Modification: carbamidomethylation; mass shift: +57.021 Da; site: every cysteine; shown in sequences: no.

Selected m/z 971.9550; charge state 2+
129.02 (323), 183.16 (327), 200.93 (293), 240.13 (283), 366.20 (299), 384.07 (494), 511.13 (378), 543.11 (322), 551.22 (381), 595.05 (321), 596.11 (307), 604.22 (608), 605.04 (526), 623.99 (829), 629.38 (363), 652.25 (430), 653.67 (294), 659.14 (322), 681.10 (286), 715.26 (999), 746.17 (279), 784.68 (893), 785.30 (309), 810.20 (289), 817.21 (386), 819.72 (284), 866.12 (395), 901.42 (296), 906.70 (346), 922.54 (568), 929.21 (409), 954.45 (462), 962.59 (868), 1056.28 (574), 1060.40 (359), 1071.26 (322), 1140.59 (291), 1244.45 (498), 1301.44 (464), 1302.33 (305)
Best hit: MGGEGPIGSTTTTTTTTSSR [fairly confident, 90%]
Mods: none
Molecular formula: C76H131N23O34S
Monoisotopic mass: 1941.8949 Da
Precursor error: +0.3 ppm
Cleavages seen: 7 of 19
Organism: Drosophila melanogaster
Measured neutral mass: 1941.895 Da
Residues whose order the peaks leave open: G2-E4, G5-I7, S9-T10, T16-R20
Fragment assignments: 784.68 (y(16)^2+); 962.59 (parent-H2O^2+); 1056.28 (y(10)); 1244.45 (y(12)); 1301.44 (y(13)); 652.25 (y(6)); 551.22 (y(5)); 511.13 (b(6)-H2O); 906.70 (y(19)^2+); 1302.33 (y(13) M+1); 1140.59 (y(11)-NH3); 681.10 (b(8)-H2O)

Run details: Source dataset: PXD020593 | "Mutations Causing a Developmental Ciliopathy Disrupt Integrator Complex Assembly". The study's record names Drosophila melanogaster and Homo sapiens. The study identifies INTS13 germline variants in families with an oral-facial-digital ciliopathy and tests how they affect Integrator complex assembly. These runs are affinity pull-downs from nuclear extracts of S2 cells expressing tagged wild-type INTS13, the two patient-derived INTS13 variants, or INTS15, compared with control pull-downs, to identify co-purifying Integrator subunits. Experimental condition: strain: S2. Digested with trypsin. Acquisition was done on Orbitrap Fusion. The fragment scans are low resolution (about ±0.5 m/z).